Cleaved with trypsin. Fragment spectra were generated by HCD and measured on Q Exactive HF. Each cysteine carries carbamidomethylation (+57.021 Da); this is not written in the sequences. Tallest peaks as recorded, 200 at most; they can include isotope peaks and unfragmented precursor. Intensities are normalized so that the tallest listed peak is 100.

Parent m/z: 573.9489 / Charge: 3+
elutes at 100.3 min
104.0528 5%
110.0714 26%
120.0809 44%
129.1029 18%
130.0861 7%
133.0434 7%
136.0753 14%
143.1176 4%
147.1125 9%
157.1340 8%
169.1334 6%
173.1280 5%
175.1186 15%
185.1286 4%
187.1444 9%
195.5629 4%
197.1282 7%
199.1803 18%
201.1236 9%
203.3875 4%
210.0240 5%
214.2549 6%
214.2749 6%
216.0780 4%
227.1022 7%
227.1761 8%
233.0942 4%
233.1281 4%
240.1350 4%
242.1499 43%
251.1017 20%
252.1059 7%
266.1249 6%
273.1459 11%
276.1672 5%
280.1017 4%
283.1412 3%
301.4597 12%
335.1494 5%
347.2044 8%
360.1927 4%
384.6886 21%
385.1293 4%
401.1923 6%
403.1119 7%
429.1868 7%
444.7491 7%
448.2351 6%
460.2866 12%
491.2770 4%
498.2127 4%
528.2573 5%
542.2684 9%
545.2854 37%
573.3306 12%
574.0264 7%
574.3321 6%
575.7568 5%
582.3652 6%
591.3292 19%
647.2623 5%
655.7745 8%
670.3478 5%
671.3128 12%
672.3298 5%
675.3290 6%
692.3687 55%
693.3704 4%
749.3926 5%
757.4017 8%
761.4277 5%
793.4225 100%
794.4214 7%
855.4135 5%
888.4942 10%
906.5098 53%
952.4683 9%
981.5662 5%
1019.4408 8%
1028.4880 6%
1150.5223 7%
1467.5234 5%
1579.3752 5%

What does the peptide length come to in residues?
14 residues long.

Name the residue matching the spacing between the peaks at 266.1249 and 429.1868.
Gap: 163.0619 | Match: tyrosine (Y) | Residue mass: 163.0633

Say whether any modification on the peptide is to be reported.
Negative.

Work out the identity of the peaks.
| m/z | ion |
|---|---|
| 175.1186 | y1 +R |
| 335.1494 | y2 +C |
| 448.2351 | y3 +L |
| 545.2854 | y4 +P |
| 273.1459 | y4++ |
| 855.4135 | y6 +YF |
| 952.4683 | y7 +P |
| 266.1249 | b3 +AGH |
| 429.1868 | b4 +Y |
| 542.2684 | b5 +I |
| 671.3128 | b6 +E |
| 384.6886 | b7++ +P |
| 1028.4880 | b9 +PY |
| 528.2573 | y4-NH3 |
| 675.3290 | y5-NH3 |
| 401.1923 | a4 |
| 110.0714 | imm H |
| 120.0809 | imm F |
| 133.0434 | imm C(cam) |
| 136.0753 | imm Y |

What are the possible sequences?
{"AGHYIEPPYFPLCR": "confident, 99%"}
Another precursor seems to contribute: GAILTTMLATR/2 at m/z 574.33, with b3 242.1499, y2 276.1672, y3 347.2044, y4 460.2866, y5 591.3292, y7 793.4225, y8 906.5098